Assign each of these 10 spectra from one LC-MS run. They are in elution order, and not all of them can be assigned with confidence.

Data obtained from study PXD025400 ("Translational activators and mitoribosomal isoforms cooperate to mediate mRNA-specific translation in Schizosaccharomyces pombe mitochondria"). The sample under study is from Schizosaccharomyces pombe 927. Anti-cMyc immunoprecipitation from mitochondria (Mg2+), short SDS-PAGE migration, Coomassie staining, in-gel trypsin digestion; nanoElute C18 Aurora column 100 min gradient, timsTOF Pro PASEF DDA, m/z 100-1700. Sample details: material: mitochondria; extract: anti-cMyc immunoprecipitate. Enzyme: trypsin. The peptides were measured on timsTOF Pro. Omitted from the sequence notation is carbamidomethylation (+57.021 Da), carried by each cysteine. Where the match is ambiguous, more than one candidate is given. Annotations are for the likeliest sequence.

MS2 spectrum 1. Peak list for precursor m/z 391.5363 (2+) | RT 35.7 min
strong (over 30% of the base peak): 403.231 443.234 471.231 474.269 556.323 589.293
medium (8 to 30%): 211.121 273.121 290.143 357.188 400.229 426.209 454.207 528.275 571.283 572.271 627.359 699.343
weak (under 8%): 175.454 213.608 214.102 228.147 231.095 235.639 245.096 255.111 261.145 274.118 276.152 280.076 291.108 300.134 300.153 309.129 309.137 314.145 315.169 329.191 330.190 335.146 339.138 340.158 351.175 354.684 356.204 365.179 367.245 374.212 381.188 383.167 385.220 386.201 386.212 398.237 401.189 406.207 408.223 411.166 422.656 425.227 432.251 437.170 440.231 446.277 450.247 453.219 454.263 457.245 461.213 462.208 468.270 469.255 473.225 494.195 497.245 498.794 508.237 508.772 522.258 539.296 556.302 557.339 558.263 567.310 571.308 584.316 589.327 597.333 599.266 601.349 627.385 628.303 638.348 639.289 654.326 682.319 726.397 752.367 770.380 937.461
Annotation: -
Interpretation: no reliable match

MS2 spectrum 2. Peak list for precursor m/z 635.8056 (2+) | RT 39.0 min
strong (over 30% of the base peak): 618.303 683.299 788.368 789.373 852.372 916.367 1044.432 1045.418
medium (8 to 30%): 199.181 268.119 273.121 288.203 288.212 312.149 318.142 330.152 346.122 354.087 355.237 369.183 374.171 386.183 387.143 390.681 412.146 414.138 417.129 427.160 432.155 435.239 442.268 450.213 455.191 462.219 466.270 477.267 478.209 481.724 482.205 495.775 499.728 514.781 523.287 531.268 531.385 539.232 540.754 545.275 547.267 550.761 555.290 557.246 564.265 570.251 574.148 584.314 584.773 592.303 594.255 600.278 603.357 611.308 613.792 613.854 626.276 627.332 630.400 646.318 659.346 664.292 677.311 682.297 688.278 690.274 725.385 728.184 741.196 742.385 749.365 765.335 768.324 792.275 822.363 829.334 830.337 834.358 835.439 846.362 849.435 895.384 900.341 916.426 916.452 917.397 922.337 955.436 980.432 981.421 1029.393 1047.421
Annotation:
- y7-CH4SO, 852.372
- y7, 916.367
- y5-CH4SO, 618.303
- y8, 1044.432
- y8-CH4SO, 980.432
- y2, 288.203
- y5, 682.297
- y5-H2O, 664.292
- y3, 435.239
- y4-CH4SO, 531.268
- b3, 355.237
- a2, 199.181
- y6-CH4SO, 765.335
- y6, 829.334
- b4, 442.268
- y9-H2O^2, 570.251
Interpretation: LIQSM[Oxidation]SCM[Oxidation]LR [0.99]
Bonds covered: 6 of 9
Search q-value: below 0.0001
Order taken from the database: S6-C7, L9-R10

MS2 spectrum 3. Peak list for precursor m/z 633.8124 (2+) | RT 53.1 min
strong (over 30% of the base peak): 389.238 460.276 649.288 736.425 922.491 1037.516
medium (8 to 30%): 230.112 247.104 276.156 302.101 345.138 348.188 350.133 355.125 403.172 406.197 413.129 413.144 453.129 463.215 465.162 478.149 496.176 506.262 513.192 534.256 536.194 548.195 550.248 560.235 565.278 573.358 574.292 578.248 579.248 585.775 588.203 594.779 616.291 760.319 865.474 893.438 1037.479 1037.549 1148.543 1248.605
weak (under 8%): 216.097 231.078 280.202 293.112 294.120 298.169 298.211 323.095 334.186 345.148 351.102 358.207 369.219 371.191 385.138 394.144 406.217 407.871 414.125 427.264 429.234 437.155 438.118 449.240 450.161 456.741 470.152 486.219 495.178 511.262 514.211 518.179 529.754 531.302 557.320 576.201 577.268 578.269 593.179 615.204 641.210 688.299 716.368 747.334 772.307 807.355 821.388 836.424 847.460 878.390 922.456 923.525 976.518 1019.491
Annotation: -
Interpretation: unidentified

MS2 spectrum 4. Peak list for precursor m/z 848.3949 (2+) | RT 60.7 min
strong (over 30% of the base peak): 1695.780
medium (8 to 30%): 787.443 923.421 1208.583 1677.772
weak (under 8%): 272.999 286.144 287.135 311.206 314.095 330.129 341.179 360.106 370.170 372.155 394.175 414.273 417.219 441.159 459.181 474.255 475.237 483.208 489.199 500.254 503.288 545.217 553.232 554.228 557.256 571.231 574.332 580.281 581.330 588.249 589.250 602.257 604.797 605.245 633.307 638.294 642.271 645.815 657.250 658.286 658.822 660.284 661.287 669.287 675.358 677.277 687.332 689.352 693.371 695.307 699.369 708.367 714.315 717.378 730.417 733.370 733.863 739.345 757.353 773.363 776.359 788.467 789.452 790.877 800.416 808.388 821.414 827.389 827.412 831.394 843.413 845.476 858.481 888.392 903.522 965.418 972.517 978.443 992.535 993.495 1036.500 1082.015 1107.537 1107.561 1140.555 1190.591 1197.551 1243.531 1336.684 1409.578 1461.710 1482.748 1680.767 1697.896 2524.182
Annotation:
- p, 1695.780
- y7, 923.421
- y10, 1208.583
- y6, 808.388
- y5, 693.371
- y11, 1336.684
- y4, 580.281
- b5, 589.250
- y3, 417.219
- b7, 773.363
- y12^2, 733.370
- b6-H2O, 642.271
- b3, 360.106
- b5-H2O, 571.231
- y13^2, 790.877
- b6, 660.284
- y10^2, 604.797
- y8, 1036.500
- b8, 888.392
- y9, 1107.537
- y10-H2O, 1190.591
Interpretation: DDEKTALDDLYNQR [0.99]
Bonds covered: 11 of 13
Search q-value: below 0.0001
Order taken from the database: N12-R14

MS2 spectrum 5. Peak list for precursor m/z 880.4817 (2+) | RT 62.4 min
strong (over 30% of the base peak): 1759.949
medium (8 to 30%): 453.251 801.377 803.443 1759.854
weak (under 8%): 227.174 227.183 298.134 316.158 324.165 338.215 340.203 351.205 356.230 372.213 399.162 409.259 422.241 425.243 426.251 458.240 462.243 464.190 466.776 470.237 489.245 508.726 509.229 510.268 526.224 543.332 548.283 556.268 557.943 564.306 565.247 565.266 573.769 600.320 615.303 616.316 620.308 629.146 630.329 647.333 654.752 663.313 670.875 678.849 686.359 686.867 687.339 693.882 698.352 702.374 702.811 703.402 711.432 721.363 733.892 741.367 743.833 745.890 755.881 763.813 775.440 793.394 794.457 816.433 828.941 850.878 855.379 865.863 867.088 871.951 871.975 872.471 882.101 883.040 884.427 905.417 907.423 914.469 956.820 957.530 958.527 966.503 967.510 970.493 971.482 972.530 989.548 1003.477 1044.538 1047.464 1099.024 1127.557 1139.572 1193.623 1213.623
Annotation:
- p, 1759.949
- y8, 803.443
- b4-NH3, 453.251
- y9, 966.503
- y15^2, 816.433
- b7, 794.457
- y4, 422.241
- b14^2, 733.892
- b8, 957.530
- y11, 1193.623
- p-NH3^2, 871.975
- b3-H2O, 338.215
- b3, 356.230
- y3, 351.205
Interpretation: KQVNPNIYPGNIAGFK [0.90]
Bonds covered: 8 of 15
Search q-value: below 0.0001
Order taken from the database: Q2-V3, N4-P5, N6-I7, P9-I12, F15-K16

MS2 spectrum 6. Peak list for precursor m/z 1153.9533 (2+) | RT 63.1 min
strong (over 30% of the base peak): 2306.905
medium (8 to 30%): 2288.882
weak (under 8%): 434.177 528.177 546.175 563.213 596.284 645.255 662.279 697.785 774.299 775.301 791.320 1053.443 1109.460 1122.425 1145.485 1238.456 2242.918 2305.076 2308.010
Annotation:
- p, 2306.905
- b6-NH3, 645.255
- y10, 1109.460
- b5, 563.213
- b7, 791.320
- b6, 662.279
- b4, 434.177
- y5, 596.284
- b7-NH3, 774.299
- b11-NH3, 1238.456
Interpretation: QM[Oxidation]ASEVEYEDGPDDEGNMFK [0.90]
Bonds covered: 6 of 19
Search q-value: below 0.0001
Order taken from the database: Q1-S4, Y8-D10, G11-E15, G16-K20

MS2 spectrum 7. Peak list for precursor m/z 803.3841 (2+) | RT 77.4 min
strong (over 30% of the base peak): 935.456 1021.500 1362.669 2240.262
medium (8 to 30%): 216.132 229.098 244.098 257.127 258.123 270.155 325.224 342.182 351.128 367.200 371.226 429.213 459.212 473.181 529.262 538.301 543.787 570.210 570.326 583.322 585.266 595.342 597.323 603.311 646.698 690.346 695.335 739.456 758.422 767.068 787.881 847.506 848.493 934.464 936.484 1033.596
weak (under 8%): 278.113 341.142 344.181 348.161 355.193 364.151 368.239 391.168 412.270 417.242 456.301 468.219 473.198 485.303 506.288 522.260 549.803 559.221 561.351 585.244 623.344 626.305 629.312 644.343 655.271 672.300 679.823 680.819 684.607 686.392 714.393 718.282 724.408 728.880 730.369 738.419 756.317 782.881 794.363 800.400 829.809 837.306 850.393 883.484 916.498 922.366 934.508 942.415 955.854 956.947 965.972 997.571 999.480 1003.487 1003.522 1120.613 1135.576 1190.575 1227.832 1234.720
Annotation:
- y12, 1362.669
- y9, 1021.500
- y8, 934.464
- b5, 585.266
- int(PMIS), 429.213
- y6, 690.346
- int(PMI), 342.182
- y5, 603.311
- p-H2O^2, 794.363
- b3, 341.142
- b6-NH3, 655.271
- b6, 672.300
- y3, 417.242
- y9-H2O, 1003.487
Interpretation: NEPMISPFSADLER [0.99]
Bonds covered: 7 of 13
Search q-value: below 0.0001
Order taken from the database: N1-E2, M4-I5, P7-F8, A10-D11, L12-R14

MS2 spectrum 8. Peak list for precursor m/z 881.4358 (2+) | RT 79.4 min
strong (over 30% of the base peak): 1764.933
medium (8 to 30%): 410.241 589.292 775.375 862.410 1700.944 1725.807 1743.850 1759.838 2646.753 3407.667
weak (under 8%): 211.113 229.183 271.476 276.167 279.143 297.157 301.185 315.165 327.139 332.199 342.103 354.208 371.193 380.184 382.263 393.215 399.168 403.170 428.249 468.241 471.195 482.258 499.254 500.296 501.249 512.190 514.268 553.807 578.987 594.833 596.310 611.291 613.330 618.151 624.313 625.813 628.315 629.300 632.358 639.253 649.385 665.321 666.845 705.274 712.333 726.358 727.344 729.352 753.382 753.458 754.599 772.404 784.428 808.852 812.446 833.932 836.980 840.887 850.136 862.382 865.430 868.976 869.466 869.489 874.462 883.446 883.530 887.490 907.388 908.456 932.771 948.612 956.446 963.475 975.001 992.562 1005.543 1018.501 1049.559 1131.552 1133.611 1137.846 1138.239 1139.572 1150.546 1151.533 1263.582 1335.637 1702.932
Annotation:
- y5, 589.292
- b4-H2O, 410.241
- y6, 775.375
- y7, 862.410
- y9, 1018.501
- b7-H2O, 726.358
- y2, 276.167
- b3, 315.165
- b9-NH3, 883.446
- b7-NH3, 727.344
- b4, 428.249
- b6-NH3, 596.310
- b6, 613.330
- b3-H2O, 297.157
- b5-NH3, 482.258
- y11, 1263.582
Interpretation: QVSLANMGVSWPSETR [0.99]
Bonds covered: 9 of 15
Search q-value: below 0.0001
Order taken from the database: Q1-S3, G8-V9, P12-E14, T15-R16

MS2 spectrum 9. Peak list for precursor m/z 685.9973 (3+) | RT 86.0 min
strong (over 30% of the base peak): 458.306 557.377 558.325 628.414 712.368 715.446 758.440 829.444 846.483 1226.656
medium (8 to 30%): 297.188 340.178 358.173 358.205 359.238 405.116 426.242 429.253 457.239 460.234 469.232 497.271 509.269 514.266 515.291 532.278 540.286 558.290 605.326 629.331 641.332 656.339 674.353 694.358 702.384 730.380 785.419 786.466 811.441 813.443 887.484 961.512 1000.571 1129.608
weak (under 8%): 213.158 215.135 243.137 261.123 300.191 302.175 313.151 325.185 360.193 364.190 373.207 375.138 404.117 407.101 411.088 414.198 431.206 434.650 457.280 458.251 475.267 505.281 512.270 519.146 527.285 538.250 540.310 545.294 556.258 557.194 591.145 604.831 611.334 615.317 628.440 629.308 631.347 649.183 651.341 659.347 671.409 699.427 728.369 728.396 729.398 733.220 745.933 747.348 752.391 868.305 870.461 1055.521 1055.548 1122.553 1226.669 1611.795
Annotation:
- y7, 715.446
- y6, 628.414
- y5, 557.377
- y4, 458.306
- y8, 846.483
- y9, 961.512
- b7-H2O, 674.353
- y3, 359.238
- b6-H2O, 527.285
- y13-H2O^2, 747.348
- int(NECD), 519.146
- b4-H2O, 325.185
- int(ASLT), 373.207
- b6, 545.294
Interpretation: AASLTTFNECDMSAVVALR [0.90]
Bonds covered: 8 of 18
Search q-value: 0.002
Order taken from the database: A1-T6, F7-C10, A17-R19

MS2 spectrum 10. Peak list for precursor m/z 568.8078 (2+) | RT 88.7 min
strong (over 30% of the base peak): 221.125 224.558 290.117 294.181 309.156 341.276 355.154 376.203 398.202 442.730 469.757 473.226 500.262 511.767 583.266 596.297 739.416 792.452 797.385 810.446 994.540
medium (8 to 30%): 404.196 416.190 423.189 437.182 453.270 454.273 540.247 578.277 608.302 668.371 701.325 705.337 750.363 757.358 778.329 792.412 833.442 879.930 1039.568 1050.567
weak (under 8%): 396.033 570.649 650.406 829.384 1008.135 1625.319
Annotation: -
Interpretation: no peptide assigned